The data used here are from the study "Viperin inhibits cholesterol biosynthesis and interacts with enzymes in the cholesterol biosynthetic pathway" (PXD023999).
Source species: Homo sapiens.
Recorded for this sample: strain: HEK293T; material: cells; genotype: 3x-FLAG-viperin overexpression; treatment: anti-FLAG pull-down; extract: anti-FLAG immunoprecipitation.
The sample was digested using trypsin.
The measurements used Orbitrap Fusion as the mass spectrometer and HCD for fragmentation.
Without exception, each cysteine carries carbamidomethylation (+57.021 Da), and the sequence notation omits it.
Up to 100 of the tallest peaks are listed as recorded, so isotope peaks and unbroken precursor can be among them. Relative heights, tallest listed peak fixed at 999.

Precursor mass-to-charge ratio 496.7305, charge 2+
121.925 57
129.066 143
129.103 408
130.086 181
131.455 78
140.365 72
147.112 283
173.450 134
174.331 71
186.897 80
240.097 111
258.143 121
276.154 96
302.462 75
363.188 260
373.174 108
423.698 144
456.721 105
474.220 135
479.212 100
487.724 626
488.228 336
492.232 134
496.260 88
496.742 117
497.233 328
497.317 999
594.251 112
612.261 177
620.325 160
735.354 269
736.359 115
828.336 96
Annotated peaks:
| m/z | ion |
|---|---|
| 487.72 | precursor-H2O++ |
| 129.10 | y1-H2O |
| 488.23 | precursor-H2O++ 13C |
| 147.11 | y1 |
| 735.35 | y6 |
| 363.19 | y3 |
| 130.09 | y1-NH3 |
| 612.26 | b5-H2O |
| 620.33 | y5 |
| 423.70 | y7-NH3++ |
| 474.22 | y4-H2O |
| 492.23 | y4 |
| 258.14 | y2-H2O |
| 736.36 | y6 13C |
| 240.10 | b2-H2O |
| 373.17 | int. DKE |
| 828.34 | b7-H2O |
| 276.15 | y2 |
Peptide matches: {"EQDKESEK": "99%"}
Theoretical neutral mass: 991.4458 Da | Backbone bonds with an ion: 6 of 7 | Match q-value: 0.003 | Neutral mass: 991.446 Da | Order not shown by the fragments: E1-Q2